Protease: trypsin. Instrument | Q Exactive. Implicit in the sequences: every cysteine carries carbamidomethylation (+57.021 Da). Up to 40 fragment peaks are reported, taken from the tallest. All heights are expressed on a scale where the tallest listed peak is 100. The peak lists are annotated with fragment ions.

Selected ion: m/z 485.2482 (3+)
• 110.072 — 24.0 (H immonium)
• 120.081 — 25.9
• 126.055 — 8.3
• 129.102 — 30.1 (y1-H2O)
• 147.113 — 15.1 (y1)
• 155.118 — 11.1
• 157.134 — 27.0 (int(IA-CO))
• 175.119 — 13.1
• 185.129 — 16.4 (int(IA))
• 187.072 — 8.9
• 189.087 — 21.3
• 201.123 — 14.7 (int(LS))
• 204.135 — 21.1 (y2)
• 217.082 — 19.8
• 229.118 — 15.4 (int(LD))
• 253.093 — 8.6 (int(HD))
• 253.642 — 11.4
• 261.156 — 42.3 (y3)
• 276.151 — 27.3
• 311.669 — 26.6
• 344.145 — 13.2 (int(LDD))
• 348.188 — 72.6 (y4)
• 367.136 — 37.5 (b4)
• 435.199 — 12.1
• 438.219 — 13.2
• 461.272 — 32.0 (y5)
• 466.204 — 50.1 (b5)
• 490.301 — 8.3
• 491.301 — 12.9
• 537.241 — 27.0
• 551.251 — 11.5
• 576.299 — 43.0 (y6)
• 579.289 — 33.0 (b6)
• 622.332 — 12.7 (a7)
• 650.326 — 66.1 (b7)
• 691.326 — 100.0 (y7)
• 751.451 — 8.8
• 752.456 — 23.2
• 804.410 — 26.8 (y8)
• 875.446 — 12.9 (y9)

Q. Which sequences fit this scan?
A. GGHDVIALDDLSGGK
Estimated confidence: confident
Could also be: -

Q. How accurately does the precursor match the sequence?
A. Calc. m/z 485.2476, error +1.3 ppm.

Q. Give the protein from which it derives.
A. UDP-glucose 4-epimerase (galE, Q1D6M2), residues 23 to 37.

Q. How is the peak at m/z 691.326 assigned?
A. The peak at m/z 691.326 is the ion y7, which here means the last 7 residues (DDLSGGK), charge 1+.

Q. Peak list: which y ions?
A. y1, y2, y3, y4, y5, y6, y7, y8 and y9.